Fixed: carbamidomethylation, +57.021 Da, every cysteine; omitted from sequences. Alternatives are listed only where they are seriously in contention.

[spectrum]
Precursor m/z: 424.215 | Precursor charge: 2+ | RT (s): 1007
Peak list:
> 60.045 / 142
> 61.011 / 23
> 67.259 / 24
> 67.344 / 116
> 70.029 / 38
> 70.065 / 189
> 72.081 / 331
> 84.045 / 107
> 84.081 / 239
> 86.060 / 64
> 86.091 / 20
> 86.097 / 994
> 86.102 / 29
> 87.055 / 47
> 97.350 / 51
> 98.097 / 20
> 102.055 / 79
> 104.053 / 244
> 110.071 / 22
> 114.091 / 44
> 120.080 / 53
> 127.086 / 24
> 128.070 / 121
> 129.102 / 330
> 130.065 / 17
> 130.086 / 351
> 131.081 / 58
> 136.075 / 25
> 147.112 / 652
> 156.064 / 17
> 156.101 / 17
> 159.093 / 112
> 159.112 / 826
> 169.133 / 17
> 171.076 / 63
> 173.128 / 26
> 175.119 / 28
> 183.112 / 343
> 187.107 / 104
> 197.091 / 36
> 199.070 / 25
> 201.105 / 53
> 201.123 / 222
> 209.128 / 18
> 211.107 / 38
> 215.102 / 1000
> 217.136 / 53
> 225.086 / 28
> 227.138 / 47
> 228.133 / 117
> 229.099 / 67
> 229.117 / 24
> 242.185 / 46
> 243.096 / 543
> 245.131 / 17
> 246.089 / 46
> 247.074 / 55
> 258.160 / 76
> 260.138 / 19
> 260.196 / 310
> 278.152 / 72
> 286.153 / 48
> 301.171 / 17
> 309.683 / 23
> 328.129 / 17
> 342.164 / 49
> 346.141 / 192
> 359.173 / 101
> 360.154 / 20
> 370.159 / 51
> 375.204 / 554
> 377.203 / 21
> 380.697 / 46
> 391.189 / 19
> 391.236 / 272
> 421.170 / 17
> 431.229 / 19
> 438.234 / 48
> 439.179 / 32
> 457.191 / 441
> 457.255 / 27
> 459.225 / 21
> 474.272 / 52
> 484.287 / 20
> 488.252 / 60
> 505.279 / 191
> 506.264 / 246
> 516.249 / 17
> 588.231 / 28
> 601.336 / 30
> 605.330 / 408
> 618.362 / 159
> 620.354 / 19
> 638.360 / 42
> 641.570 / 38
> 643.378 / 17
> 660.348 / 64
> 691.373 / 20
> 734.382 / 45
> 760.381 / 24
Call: none found

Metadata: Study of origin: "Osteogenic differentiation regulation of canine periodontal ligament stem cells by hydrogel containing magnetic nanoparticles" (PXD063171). Source organism: Canis lupus lupus. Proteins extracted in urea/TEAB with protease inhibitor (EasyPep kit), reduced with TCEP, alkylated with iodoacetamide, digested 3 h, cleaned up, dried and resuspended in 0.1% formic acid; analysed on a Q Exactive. For digestion, trypsin was used. What were the spectra measured on? Q Exactive.